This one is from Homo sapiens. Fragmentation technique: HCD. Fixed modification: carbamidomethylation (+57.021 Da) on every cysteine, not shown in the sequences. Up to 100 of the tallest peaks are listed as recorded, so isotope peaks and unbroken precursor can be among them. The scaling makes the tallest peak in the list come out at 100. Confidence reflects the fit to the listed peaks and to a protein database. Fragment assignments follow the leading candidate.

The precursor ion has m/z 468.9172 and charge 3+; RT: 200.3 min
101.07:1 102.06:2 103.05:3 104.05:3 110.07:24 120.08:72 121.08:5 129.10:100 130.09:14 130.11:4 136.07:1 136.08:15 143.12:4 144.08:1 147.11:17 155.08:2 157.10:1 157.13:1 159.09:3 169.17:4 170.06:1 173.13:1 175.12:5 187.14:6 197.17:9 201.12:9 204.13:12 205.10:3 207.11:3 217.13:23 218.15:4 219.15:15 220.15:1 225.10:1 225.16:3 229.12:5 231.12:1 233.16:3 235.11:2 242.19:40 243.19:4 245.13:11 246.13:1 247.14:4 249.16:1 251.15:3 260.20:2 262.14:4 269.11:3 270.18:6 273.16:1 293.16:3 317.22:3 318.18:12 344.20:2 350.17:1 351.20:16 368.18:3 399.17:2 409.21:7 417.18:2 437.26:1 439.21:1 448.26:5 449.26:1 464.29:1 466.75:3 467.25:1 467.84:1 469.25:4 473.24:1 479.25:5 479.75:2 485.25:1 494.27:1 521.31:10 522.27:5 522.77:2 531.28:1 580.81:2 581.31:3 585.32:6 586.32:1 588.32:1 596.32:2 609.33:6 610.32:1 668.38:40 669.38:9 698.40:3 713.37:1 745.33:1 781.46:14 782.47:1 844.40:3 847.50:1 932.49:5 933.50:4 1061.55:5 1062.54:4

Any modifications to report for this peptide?
Modifications to report: none.

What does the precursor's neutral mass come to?
A neutral mass of 1403.730 Da follows from (m/z − 1.00728) × 3.

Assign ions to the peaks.
y1	147.11
y2	218.15
y3	317.22
y4	448.26
y5	585.32
y5^2+	293.16
y6	698.40
y8	932.49
y8^2+	466.75
y9	1061.55
y9^2+	531.28
y10^2+	580.81
b2	245.13
b3	344.20
b4	473.24
b8^2+	479.25
y1-18	129.10
y1-17	130.09
y2-17	201.12
y9-18^2+	522.27
a2	217.13
HMV internal	368.18
HMVA internal	439.21
SFLH internal	485.25
imm. E	102.06
imm. M	104.05
imm. H	110.07
imm. F	120.08
imm. F 13C	121.08
y1-18 13C	130.11
b2 13C	246.13
y8^2+ 13C	467.25
b8^2+ 13C	479.75
y10^2+ 13C	581.31
y5 13C	586.32
y8 13C	933.50

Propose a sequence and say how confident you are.
PFVESFLHMVAK
Chance of being right: 99%

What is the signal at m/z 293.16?
At m/z 293.16: y5^2+, corresponding to the last 5 residues (HMVAK), charge 2+.

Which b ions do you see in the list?
b2, b3, b4 and b8.

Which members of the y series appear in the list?
y1, y2, y3, y4, y5, y6, y8, y9 and y10.